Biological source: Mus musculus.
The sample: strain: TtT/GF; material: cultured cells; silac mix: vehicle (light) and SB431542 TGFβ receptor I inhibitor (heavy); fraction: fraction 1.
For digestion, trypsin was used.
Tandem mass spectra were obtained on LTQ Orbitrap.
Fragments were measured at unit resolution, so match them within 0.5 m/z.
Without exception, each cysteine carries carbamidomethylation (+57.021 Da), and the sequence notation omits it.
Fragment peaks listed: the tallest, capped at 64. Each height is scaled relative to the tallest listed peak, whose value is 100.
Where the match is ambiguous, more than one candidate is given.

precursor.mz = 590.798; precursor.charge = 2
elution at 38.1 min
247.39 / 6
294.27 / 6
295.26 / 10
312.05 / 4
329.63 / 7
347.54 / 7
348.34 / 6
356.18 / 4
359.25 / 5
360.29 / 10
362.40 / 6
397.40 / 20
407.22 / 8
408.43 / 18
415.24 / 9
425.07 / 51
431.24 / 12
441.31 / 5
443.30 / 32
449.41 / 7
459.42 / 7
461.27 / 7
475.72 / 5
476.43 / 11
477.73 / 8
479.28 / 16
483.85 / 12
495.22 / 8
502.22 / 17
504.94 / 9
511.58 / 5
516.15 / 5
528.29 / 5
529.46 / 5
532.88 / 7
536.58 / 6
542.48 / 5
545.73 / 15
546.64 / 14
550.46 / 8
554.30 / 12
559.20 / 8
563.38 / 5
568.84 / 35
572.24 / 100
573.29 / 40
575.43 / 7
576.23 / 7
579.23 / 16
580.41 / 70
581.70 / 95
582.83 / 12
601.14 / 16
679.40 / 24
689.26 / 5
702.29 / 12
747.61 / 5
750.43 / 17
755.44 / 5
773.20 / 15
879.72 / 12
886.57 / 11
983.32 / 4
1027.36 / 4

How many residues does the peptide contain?
The peptide is 11 residues long.

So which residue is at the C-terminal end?
Residue: arginine (R).

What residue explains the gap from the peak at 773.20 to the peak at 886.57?
The observed gap, 113.37, agrees with the residue mass of leucine or isoleucine (L/I), 113.08.

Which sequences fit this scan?
DDAEAVTALNR[Label:13C(6)]
Reliability: high
Close rivals: none in contention

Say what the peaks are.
{"parent-H2O²⁺": 581.70, "y5": 580.41, "y6": 679.40, "y3": 408.43, "y7": 750.43, "b5": 502.22, "b6": 601.14, "y4": 479.28, "b8": 773.20, "b7": 702.29, "b4": 431.24, "y8": 879.72, "b9": 886.57, "y2": 295.26, "y4-H2O": 461.27, "y9²⁺": 475.72, "b8-H2O": 755.44, "y5-NH3": 563.38, "b10-NH3": 983.32}

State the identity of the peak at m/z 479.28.
The signal at m/z 479.28 is annotated y4: the last 4 residues (ALNR), charge 1+.

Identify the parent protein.
TBC1 domain family member 8B (Tbc1d8b, A3KGB4), residues 697 to 707.